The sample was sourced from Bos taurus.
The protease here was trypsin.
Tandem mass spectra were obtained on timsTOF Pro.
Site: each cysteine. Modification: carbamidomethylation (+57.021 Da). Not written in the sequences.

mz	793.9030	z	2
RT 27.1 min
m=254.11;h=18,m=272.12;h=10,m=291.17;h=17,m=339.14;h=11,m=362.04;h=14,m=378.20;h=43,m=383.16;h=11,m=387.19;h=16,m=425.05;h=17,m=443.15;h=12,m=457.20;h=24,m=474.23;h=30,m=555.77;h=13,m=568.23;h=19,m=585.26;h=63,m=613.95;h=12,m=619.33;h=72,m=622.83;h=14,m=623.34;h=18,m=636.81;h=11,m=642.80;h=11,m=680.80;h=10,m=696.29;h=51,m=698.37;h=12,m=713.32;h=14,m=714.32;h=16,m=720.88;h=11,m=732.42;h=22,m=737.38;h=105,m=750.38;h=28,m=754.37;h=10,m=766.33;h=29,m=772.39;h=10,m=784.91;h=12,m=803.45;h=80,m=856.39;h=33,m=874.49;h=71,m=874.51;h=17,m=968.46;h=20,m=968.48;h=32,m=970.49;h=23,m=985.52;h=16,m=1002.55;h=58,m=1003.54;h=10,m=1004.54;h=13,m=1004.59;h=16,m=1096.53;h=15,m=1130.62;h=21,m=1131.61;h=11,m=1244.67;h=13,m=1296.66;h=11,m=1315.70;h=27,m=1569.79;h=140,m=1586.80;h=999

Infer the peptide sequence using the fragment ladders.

In neutral form, the 2+ precursor at m/z 793.9030 has a mass of 1585.791 Da.

Take water plus a proton (19.018) as the start and read the y series from the C-terminus:
y 291.17: +272.15 = a stretch that the mass alone does not identify
y 378.20: +87.03 = S
y 619.33: +241.13 = tentatively L/I + Q, order unknown
y 732.42: +113.09 = L/I
y 803.45: +71.03 = A
y 874.49: +71.04 = A
y 1002.55: +128.06 = Q
y 1130.62: +128.07 = Q
y 1244.67: +114.05 = N
y 1315.70: +71.03 = A
MH+ exceeds the last y ion by 271.10, corresponding to a stretch that the mass alone does not identify

Reading from the N-terminal end, the b series starts at a proton (1.007):
b 272.12: +271.11 = tentatively D + R, order unknown
b 457.20: +185.08 = tentatively A + N, or G + Q, order unknown
b 585.26: +128.06 = Q
b 713.32: +128.06 = Q
b 968.48: +255.16 = tentatively R + V, order unknown
b 1096.53: +128.05 = Q
b 1296.66: +200.13 = tentatively L/I + S, or T + V, order unknown
Remaining mass between the last b ion and MH+ - H2O: 272.13 = a stretch that the mass alone does not identify

The complement of y 378.20 lies 113.08 from b 1096.53: L/I

Combined: {271.11}ANQQAALQLS{272.15}. These steps give only the mass of each gap. L stands for leucine or isoleucine, which have the same mass.

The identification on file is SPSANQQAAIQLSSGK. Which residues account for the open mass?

271.11 Da is SPS, whose residues add up to 271.117.
272.15 Da is SGK, whose residues add up to 272.148.
Calculated mass 1585.806 Da; observed 1585.791 Da.

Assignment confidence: 99%
Assignments: 291.17 y3 | 378.20 y4 | 619.33 y6 | 732.42 y7 | 803.45 y8 | 874.49 y9 | 1002.55 y10 | 1130.62 y11 | 1244.67 y12 | 622.83 y12(2+) | 1315.70 y13 | 750.38 y15(2+) | 272.12 b3 | 457.20 b5 | 585.26 b6 | 713.32 b7 | 968.48 b10 | 1096.53 b11 | 1296.66 b13 | 985.52 y10-NH3 | 254.11 b3-H2O | 568.23 b6-NH3 | 696.29 b7-NH3 | 784.91 prec-H2O(2+) | 1586.80 prec